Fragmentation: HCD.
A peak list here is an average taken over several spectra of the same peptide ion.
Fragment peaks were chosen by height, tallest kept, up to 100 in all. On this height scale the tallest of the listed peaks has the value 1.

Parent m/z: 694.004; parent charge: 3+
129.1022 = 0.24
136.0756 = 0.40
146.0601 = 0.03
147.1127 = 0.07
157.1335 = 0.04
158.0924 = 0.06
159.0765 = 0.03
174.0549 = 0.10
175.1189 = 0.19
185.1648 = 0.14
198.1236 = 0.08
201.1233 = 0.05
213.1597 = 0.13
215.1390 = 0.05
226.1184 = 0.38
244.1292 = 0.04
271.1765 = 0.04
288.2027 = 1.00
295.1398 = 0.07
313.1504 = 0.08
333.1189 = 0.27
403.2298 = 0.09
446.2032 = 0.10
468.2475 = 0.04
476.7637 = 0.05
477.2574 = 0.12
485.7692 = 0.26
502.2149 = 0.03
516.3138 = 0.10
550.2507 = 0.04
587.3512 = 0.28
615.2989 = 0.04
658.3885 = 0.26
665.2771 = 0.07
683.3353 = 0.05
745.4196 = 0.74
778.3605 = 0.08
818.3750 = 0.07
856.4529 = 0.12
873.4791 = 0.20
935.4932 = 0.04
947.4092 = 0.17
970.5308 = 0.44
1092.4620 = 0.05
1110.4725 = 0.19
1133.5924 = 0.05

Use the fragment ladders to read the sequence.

Precursor m/z 694.004 at 3+ works out to 2078.990 Da neutral mass.

Reading from the C-terminal end, the y series starts at water plus a proton (19.018):
y1 175.1189: +156.1011 = R
y2 288.2027: +113.0838 = L/I
y3 403.2298: +115.0271 = D
y4 516.3138: +113.0840 = L/I
y5 587.3512: +71.0374 = A
y6 658.3885: +71.0373 = A
y7 745.4196: +87.0311 = S
y8 873.4791: +128.0595 = Q
y9 970.5308: +97.0517 = P
y10 1133.5924: +163.0616 = Y
Beyond the last y ion, up to the whole peptide (MH+): 946.41 = a gap of unknown composition

b ladder as read from the N-terminus, with a proton (1.007) as the base:
b? 333.1189: +332.1116 = a gap of unknown composition
b? 446.2032: +113.0843 = L/I
b? 818.3750: +372.1718 = a mass that would fit W + W
b? 947.4092: +129.0342 = E
b? 1110.4725: +163.0633 = Y

These steps get as far as {332.1116}L{372.1718}EYPQSAALDLR, leaving the gaps open. Mass does not tell L from I, so L stands for either.

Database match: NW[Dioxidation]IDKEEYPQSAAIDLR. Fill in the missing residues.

332.1116 Da is NW[Dioxidation], whose residues add up to 332.112.
372.1718 Da is DKE, whose residues add up to 372.164.
Calculated mass 2078.991 Da; observed 2078.990 Da.

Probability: 0.99
Identified fragments: y2 = 288.20; y7 = 745.42; y9 = 970.53; imm Y = 136.08; PQ internal = 226.12; y5 = 587.35; b2 = 333.12; y6 = 658.39; y9²⁺ = 485.77; y8 = 873.48; y1 = 175.12; b8 = 1110.47; b7 = 947.41; y9-NH3²⁺ = 477.26; y8-NH3 = 856.45; y4 = 516.31; b3 = 446.20; y3 = 403.23; PQ-CO internal = 198.12; PQS internal = 313.15; PQS-H2O internal = 295.14; b6 = 818.38; y1-NH3 = 158.09; b8-H2O = 1092.46; y10 = 1133.59; y9-H2O²⁺ = 476.76; DK internal = 244.13; KEEY internal = 550.25; y2-NH3 = 271.18; SA internal = 159.08; DKEE internal = 502.21